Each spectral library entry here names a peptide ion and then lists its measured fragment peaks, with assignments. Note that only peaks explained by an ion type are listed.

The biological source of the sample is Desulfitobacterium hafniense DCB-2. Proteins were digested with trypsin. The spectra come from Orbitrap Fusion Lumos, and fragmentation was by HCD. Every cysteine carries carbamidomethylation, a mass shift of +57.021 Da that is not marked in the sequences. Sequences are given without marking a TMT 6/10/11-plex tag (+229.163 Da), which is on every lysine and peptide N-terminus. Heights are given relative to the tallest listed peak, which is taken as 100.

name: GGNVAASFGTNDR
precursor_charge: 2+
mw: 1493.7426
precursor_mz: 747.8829
x: [112.088, 120.081, 158.093, 175.120, 207.114, 230.078, 230.172, 235.109, 259.198, 273.121, 287.193, 290.147, 292.131, 316.220, 344.215, 387.164, 388.148, 404.191, 430.264, 458.259, 529.333, 545.235, 557.328, 562.261, 600.370, 628.366, 671.406, 699.402, 709.330, 738.879, 739.370, 758.442, 768.426, 786.435, 796.362, 867.401, 905.509, 915.497, 933.508, 938.438, 990.525, 1037.507]
y: [4, 25, 15, 92, 7, 7, 100, 5, 9, 14, 15, 7, 7, 6, 18, 22, 5, 7, 22, 56, 40, 12, 51, 12, 10, 74, 8, 43, 9, 13, 12, 11, 17, 43, 18, 22, 8, 6, 8, 35, 14, 13]
ann: ["imm R-NH3", "imm F", "y1-NH3", "y1", "int(SF-CO)", "int(ND)", "intact tag", "int(SF)", "a1", "y2-NH3", "b1", "y2", "int(SFG)", "a2", "b2", "y3-NH3", "int(GTND)", "y3", "a3", "b3", "a4", "y5-NH3", "b4", "y5", "a5", "b5", "a6", "b6", "y6", "precursor-H2O++", "precursor-NH3++", "a7", "b7-H2O", "b7", "y7", "y8", "a8", "b8-H2O", "b8", "y9", "b9", "y10"]
Assignment confidence: almost certain, 99%

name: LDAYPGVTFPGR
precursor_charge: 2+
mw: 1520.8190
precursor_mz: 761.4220
x: [112.087, 120.081, 136.076, 158.093, 175.120, 215.115, 230.171, 254.151, 312.168, 315.261, 329.195, 343.256, 355.199, 458.283, 459.236, 476.263, 501.326, 502.269, 529.320, 577.312, 664.389, 692.384, 752.913, 813.431, 830.453, 846.458, 917.528, 945.524, 1046.572, 1064.552, 1179.574]
y: [5, 24, 12, 10, 32, 8, 100, 17, 43, 14, 34, 21, 11, 88, 11, 12, 9, 7, 54, 6, 22, 57, 4, 6, 34, 20, 7, 7, 5, 31, 8]
ann: ["imm R-NH3", "imm F", "imm Y", "y1-NH3", "y1", "y2-NH3", "intact tag", "int(PGV)", "y3-NH3", "a1", "y3", "b1", "int(PGVT)", "b2", "y4-NH3", "y4", "a3", "int(PGVTF)", "b3", "y5", "a4", "b4", "precursor-NH3++", "y8-NH3", "y8", "b6", "a7", "b7", "b8", "y10", "y11"]
Assignment confidence: almost certain, 99%

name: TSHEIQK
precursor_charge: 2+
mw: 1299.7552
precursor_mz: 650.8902
x: [110.072, 230.172, 303.225, 331.220, 376.278, 418.253, 504.338, 555.313, 617.422, 656.361, 684.356, 746.467, 797.440, 883.522, 925.497, 970.554]
y: [40, 100, 20, 18, 32, 15, 22, 10, 28, 20, 48, 30, 17, 9, 10, 13]
ann: ["imm H", "intact tag", "a1", "b1", "y1", "b2", "y2", "b3", "y3", "a4", "b4", "y4", "b5", "y5", "b6", "y6"]
Assignment confidence: almost certain, 99%

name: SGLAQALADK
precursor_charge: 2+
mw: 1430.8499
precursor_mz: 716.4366
x: [230.171, 289.209, 317.204, 346.230, 374.226, 376.278, 459.316, 487.311, 491.307, 530.354, 540.338, 558.349, 562.343, 658.412, 675.428, 686.407, 729.450, 746.465, 757.445, 842.534, 857.497, 870.530, 874.523, 941.567, 945.560, 1056.594, 1058.643, 1115.666]
y: [100, 3, 4, 1, 9, 23, 9, 12, 5, 2, 2, 10, 8, 4, 4, 13, 2, 6, 11, 1, 2, 6, 3, 4, 5, 9, 1, 3]
ann: ["intact tag", "a1", "b1", "a2", "b2", "y1", "a3", "b3", "y2", "a4", "b4-H2O", "b4", "y3", "a5", "y4", "b5", "a6", "y5", "b6", "a7", "y6-NH3", "b7", "y6", "b8", "y7", "b9", "y8", "y9"]
Assignment confidence: almost certain, 99%